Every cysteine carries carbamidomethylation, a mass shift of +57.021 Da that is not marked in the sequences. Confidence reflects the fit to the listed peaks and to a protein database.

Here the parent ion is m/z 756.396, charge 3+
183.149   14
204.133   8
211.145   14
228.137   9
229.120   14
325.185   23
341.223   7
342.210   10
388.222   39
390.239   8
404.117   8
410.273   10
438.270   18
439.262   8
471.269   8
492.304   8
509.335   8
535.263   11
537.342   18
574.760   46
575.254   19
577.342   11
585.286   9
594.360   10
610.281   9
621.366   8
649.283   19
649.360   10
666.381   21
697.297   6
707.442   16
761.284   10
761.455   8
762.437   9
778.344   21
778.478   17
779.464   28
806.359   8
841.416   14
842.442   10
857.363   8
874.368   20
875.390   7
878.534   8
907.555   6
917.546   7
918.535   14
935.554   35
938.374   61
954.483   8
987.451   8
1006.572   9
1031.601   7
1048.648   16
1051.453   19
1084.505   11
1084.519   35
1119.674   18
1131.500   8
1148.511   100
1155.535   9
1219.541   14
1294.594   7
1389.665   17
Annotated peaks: 204.133 [y2] | 388.222 [y4] | 535.263 [y5] | 778.344 [y7] | 938.374 [y8] | 1051.453 [y9] | 1148.511 [y10] | 574.760 [y10^2+] | 1219.541 [y11] | 610.281 [y11^2+] | 1389.665 [y13] | 229.120 [b2] | 439.262 [b4] | 666.381 [b6] | 779.464 [b7] | 878.534 [b8] | 935.554 [b9] | 1048.648 [b10] | 1119.674 [b11] | 1084.519 [y10-CH4SO] | 1131.500 [y10-NH3] | 954.483 [y18-H2O^2+] | 649.360 [b6-NH3] | 761.455 [b7-H2O] | 762.437 [b7-NH3] | 917.546 [b9-H2O] | 918.535 [b9-NH3] | 1031.601 [b10-NH3] | 183.149 [int LP-CO] | 211.145 [int LP] | 228.137 [int IN] | 438.270 [int LPIN] | 537.342 [int PINLV] | 594.360 [int PINLVG]
Plausible peptides: {"LDLPINLVGLAPLCENM[+15.9949]PSGK": "high"}
Modified residues: oxidation on M17 | Chemical formula: C99H167N25O31S2 | Theoretical neutral mass: 2266.1701 Da | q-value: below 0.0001 | Measured neutral mass: 2266.166 Da | Order not shown by the fragments: L1-D2, L3-P4, I5-N6, E15-N16, P18-S19, G20-K21

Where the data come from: The sample is from Sus scrofa domesticus. Conditions of this sample: material: spermatozoa. enzyme=trypsin. The mass spectrometer was TripleTOF 5600.